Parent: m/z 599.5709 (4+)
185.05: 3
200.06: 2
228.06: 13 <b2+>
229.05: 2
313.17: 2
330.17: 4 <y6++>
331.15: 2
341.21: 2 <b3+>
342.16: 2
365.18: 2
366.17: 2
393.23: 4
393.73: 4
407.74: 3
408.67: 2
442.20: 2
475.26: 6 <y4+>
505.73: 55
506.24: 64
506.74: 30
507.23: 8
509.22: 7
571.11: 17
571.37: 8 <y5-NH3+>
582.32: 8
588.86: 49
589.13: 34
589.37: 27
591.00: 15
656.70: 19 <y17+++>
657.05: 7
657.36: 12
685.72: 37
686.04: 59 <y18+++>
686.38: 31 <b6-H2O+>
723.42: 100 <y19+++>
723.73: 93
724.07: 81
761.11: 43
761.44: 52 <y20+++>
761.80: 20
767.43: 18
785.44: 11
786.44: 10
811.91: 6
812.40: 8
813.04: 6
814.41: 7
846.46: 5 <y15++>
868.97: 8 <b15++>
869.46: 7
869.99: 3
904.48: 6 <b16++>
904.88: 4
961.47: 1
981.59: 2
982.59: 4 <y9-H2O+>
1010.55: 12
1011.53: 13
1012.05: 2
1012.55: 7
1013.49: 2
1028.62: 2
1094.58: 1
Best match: (carb)-ALLSYLHSSHQDLLDALEAKK
Match probability: 0.60
Competing matches: another sequence or form, probability 0.40
Neutral mass: 2394.254 Da

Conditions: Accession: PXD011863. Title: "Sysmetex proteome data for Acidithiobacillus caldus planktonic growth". The sample under study is from Acidithiobacillus caldus. Conditions of this sample: material: planktonic cells. The digestion used trypsin. The mass spectrometer was LTQ Orbitrap Elite. Expect fragment mass errors of up to 0.5 m/z.